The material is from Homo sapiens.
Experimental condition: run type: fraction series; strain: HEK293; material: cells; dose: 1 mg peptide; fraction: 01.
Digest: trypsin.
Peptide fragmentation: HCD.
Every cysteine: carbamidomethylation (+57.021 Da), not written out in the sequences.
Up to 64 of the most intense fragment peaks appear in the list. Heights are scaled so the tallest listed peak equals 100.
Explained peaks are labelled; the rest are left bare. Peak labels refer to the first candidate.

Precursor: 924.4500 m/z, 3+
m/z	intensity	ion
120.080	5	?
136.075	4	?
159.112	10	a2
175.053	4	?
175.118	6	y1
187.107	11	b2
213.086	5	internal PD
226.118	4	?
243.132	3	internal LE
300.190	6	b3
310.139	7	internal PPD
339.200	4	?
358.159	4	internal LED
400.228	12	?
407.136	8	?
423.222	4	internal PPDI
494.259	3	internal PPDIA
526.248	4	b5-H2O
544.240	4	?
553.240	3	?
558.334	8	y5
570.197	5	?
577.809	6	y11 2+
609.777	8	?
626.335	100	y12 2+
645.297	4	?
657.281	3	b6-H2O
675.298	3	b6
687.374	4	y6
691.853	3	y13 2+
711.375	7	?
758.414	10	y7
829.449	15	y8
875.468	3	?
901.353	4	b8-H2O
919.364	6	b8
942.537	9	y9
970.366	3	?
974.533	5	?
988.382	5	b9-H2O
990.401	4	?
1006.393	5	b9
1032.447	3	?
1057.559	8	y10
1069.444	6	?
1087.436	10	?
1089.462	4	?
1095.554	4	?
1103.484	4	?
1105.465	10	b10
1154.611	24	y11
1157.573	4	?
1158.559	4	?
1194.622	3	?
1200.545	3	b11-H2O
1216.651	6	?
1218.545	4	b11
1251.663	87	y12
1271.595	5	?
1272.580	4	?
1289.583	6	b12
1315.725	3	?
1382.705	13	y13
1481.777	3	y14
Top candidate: SVLEDMEDSVLAVMPPDIAAEAQALR with an M+1 precursor
Reliability: strong
Modifications: none
Elemental formula: C118H196N30O42S2
Theoretical neutral mass: 2769.3565 Da
Intensity explained: 73%
Cleavages seen: 18 of 25
Protein match: E3 ubiquitin-protein ligase HUWE1 (HUWE1, Q7Z6Z7)
Residues: 3072-3097
Organism: Homo sapiens
Measured neutral mass: 2770.328 Da (M+1 peak)
Order not shown by the fragments: S1-V2, E4-M6, E7-D8, A22-L25